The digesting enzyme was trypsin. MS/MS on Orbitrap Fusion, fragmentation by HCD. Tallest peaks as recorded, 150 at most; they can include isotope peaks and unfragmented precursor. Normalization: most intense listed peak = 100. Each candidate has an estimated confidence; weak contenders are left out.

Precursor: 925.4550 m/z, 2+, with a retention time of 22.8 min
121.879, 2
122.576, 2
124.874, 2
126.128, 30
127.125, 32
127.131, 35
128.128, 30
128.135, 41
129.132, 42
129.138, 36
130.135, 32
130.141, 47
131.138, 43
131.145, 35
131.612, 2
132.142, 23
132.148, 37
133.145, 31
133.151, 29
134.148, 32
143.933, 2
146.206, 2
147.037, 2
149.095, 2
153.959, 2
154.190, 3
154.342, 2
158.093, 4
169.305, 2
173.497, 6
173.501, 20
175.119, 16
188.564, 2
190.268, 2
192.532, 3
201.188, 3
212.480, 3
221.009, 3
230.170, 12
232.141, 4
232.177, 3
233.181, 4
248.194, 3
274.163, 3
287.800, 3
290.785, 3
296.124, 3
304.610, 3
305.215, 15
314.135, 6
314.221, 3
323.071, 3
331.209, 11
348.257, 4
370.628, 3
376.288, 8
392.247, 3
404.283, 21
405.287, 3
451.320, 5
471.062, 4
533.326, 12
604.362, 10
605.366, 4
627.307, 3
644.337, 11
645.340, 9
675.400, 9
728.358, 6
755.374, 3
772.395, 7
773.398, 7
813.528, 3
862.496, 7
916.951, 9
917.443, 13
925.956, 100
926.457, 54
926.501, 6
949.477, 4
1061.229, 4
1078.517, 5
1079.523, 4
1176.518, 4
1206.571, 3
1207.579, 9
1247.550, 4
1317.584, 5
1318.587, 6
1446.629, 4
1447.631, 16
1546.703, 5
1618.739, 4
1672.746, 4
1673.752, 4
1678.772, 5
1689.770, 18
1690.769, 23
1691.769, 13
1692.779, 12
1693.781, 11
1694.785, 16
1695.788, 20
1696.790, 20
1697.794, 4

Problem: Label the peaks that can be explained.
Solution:
126.128,reporter
127.125,reporter
127.131,reporter
128.128,reporter
128.135,reporter
129.132,reporter
129.138,reporter
130.135,reporter
130.141,reporter
131.138,reporter
131.145,reporter
132.142,reporter
132.148,reporter
133.145,reporter
133.151,reporter
134.148,reporter
158.093,y1-NH3
175.119,y1
232.141,y2
296.124,internal-PSE-H2O
305.215,tag ion
314.135,internal-PSE
331.209,y3
376.288,a1
404.283,b1
405.287,b1 13C
533.326,b2
604.362,b3
605.366,b3 13C
627.307,y6-NH3
644.337,y6
645.340,y6 13C
675.400,b4
755.374,y7-NH3
772.395,y7
916.951,prec-NH3(2+)
949.477,b6
1078.517,b7
1079.523,b7 13C
1206.571,b8
1317.584,y12
1318.587,y12 13C
1446.629,y13

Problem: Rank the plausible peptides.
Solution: (+304.21)-VEAANC(+57.02)EQPSEVGR (99%)